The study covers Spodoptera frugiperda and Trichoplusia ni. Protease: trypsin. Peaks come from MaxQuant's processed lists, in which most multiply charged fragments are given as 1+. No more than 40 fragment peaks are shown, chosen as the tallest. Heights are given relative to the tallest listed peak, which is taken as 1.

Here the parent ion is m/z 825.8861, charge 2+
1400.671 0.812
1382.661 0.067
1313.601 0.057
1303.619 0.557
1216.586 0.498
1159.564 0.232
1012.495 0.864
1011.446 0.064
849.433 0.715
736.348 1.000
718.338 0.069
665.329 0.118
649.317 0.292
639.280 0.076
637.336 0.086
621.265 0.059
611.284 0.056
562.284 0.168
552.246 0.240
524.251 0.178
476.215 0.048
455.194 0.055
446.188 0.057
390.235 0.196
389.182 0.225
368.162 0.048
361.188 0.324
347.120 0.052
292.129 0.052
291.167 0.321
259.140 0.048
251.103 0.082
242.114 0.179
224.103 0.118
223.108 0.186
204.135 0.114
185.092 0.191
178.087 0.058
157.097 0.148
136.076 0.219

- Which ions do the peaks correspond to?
  136.076: imm Y | 157.097: SP-CO internal | 185.092: SP internal | 204.135: y2 | 223.108: a2 | 224.103: PSG-H2O internal | 242.114: PSG internal | 251.103: b2 | 291.167: y3 | 292.129: SGF internal | 347.120: SSGD internal | 368.162: GFY internal | 389.182: PSGF internal | 390.235: y4 | 455.194: SGFY internal | 552.246: PSGFY internal | 562.284: y6 | 611.284: a6 | 621.265: b6-H2O | 639.280: b6 | 649.317: y7 | 665.329: PSGFYI internal | 718.338: y8-H2O | 736.348: y8 | 849.433: y9 | 1012.495: y10 | 1159.564: y11 | 1216.586: y12 | 1303.619: y13 | 1382.661: y14-H2O | 1400.671: y14

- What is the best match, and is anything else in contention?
  YSPSGFYISSGDVSGK (0.99)